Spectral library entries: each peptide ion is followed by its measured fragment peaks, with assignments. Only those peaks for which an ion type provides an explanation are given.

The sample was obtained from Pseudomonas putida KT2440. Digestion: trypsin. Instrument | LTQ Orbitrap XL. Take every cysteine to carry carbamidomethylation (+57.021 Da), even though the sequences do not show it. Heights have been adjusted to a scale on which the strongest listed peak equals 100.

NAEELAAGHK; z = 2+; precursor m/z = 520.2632
84.08,100 = imm(K-NH3)
86.10,12 = imm(L/I)
102.06,5 = imm(E)
129.10,82 = y1-H2O
130.09,5 = y1-NH3
147.11,20 = y1
158.09,68 = a2
186.09,46 = b2
315.13,4 = b3
483.27,19 = y5
596.35,16 = y6
725.40,27 = y7
854.44,32 = y8
Est. probability: 99%